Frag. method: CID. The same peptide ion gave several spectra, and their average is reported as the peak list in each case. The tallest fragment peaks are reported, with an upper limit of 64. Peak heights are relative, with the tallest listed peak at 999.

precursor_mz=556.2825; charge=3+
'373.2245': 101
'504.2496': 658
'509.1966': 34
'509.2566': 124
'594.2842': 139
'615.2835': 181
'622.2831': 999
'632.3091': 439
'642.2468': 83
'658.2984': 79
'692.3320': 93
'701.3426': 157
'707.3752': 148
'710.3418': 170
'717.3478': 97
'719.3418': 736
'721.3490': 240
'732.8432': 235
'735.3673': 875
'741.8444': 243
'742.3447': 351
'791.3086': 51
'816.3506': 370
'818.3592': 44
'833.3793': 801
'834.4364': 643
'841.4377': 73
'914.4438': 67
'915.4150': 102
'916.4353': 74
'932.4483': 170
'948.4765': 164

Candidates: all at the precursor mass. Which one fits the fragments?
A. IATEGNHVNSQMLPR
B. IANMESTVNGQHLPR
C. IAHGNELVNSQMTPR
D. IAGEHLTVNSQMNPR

C fits best.

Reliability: 0.99
Peak labels: [(504.2496, "y_4+"), (509.2566, "b_10-H2O++"), (594.2842, "a_6+"), (615.2835, "y_5-NH3+"), (622.2831, "b_6+"), (632.3091, "y_5+"), (707.3752, "a_7+"), (717.3478, "b_7-H2O+"), (719.3418, "y_6+"), (732.8432, "y_13-H2O++"), (735.3673, "b_7+"), (741.8444, "y_13++"), (742.3447, "y_13++ isotope"), (816.3506, "y_7-NH3+"), (833.3793, "y_7+"), (834.4364, "b_8+"), (914.4438, "y_8-H2O+"), (915.4150, "y_8-NH3+"), (932.4483, "y_8+"), (948.4765, "b_9+")]